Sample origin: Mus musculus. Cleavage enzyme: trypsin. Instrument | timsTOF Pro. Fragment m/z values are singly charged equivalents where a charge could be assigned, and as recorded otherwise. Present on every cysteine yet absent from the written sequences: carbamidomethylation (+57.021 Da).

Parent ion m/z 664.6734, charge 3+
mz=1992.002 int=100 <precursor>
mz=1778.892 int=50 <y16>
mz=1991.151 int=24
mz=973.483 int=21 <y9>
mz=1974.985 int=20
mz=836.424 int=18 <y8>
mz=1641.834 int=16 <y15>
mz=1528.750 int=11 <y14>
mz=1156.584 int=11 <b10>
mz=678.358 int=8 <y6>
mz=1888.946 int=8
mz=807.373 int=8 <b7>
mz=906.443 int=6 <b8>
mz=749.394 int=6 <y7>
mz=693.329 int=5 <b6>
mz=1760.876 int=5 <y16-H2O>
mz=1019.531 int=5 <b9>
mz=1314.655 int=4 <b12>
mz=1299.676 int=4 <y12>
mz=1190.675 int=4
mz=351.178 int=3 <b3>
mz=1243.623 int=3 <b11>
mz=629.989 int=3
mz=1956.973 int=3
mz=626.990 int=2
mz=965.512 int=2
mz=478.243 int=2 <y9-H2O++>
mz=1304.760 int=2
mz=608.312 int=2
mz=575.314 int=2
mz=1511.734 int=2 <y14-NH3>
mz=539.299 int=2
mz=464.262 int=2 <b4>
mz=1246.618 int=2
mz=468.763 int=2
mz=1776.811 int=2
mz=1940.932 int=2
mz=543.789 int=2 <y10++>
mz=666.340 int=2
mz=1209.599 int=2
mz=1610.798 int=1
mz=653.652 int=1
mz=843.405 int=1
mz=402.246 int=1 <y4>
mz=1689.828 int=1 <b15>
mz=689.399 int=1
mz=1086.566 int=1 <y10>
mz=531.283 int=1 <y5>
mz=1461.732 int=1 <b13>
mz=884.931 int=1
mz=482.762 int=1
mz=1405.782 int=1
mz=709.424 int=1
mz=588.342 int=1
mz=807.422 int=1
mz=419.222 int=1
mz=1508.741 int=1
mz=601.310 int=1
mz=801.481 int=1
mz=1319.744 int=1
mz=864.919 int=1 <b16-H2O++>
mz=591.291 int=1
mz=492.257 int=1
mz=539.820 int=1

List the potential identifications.
NVHINDNVLHSAFEVGAR 99%

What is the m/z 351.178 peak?
The ion at m/z 351.178 is b3, corresponding to the first 3 residues (NVH), charge 1+.

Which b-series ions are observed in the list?
b3, b4, b6, b7, b8, b9, b10, b11, b12, b13 and b15.